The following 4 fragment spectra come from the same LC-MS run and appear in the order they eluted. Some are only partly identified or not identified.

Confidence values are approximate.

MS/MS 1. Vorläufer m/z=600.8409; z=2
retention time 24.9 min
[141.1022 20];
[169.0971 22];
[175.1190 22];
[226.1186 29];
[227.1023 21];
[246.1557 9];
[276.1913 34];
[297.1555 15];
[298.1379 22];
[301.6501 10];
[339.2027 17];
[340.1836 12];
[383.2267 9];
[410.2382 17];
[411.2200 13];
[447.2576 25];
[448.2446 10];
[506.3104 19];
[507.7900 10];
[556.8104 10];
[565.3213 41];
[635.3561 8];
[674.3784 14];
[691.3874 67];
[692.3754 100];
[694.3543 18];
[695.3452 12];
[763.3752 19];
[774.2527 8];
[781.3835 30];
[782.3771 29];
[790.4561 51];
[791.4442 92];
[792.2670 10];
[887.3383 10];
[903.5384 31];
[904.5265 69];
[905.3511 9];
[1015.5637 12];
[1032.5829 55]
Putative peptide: APQLVGQ[+0.9840]FIAR (secure)
Fragment matches: a2 at 141.1022, b2 at 169.0971, y1 at 175.1190, internal PQ at 226.1186, y2 at 246.1557, b3 at 297.1555, internal PQL at 339.2027, b4 at 410.2382, y4 at 506.3104, y10-NH3++ at 556.8104, y10++ at 565.3213, y5 at 635.3561, y6 at 692.3754, y7 at 791.4442, y8 at 904.5265, y9-NH3 at 1015.5637, y9 at 1032.5829

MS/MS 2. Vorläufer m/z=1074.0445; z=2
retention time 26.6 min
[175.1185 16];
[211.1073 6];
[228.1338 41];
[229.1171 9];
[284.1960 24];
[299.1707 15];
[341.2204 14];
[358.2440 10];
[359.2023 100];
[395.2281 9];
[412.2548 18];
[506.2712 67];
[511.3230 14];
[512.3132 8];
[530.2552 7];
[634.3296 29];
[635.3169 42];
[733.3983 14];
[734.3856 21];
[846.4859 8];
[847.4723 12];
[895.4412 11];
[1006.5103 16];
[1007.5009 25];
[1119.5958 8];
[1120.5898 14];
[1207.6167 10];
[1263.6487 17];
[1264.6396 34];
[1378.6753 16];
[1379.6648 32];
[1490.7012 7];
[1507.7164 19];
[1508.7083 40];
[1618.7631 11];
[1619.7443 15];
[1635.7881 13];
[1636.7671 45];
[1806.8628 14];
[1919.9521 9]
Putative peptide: VQLK[+43.0058]QEDGSLC[+57.0215]LVQFPSR (secure)
Fragment matches: y1 at 175.1185, b2-NH3 at 211.1073, b2 at 228.1338, b3 at 341.2204, y3 at 359.2023, y4 at 506.2712, b4 at 512.3132, y5 at 634.3296, y6 at 733.3983, y7 at 846.4859, y8 at 1006.5103, y9 at 1119.5958, y11 at 1263.6487, y12 at 1378.6753, y13-NH3 at 1490.7012, y13 at 1507.7164, y14-NH3 at 1618.7631, y14 at 1635.7881, y15 at 1806.8628, y16 at 1919.9521

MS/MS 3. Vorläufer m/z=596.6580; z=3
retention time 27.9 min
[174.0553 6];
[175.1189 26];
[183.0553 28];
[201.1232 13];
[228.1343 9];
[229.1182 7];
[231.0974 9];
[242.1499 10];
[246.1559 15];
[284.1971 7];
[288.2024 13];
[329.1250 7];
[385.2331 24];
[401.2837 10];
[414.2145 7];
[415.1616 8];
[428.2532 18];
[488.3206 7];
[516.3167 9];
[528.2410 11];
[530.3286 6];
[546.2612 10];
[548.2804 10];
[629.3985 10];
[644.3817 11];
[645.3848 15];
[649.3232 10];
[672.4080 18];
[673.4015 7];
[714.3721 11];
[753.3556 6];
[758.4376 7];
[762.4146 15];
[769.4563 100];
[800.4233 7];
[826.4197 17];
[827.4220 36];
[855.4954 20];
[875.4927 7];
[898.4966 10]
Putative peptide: ESFSLVQVQ[+0.9840]PGVDIIR (favoured); or ESFSLVQ[+0.9840]VQPGVDIIR (outside chance)
Fragment matches (top candidate): y1 at 175.1189, y2 at 288.2024, y7++ at 385.2331, y3 at 401.2837, internal SLVQ at 428.2532, y4 at 516.3167, b5-H2O at 546.2612, y6 at 672.4080, y7 at 769.4563, y8 at 898.4966

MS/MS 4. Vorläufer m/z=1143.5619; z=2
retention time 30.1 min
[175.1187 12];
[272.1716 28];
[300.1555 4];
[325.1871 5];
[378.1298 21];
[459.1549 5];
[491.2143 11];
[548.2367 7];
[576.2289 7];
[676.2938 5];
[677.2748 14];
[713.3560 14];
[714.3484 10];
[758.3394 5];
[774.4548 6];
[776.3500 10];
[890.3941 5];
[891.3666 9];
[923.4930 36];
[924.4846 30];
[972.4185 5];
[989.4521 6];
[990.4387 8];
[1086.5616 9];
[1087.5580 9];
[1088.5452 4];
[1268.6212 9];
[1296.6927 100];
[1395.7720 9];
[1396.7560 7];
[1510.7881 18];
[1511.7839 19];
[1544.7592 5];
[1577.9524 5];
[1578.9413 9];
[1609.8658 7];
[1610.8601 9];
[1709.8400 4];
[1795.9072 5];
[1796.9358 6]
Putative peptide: DDFLGQ[+0.9840]VDVPLYPLPTENPR (probable)
Fragment matches: y1 at 175.1187, y2 at 272.1716, internal LGQ[+0.9840] at 300.1555, b3 at 378.1298, b4 at 491.2143, b5 at 548.2367, b6 at 677.2748, y6 at 713.3560, b7-H2O at 758.3394, b7 at 776.3500, b8 at 891.3666, y8 at 923.4930, b9-H2O at 972.4185, b9 at 990.4387, y9 at 1086.5616, y9 isotope at 1087.5580, y11 at 1296.6927, y12 at 1395.7720, y13 at 1510.7881, y13 isotope at 1511.7839, y14 at 1609.8658, y14 isotope at 1610.8601, y16 at 1795.9072

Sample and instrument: Sample source (organism): Homo sapiens. Experimental condition: run type: fraction series; strain: Jurkat; material: cell lysate; extract: ubiquitinated peptides (COFRADIC enrichment); method: Q Exactive. The peptides come from proteins digested with trypsin. Which fragmentation method? HCD.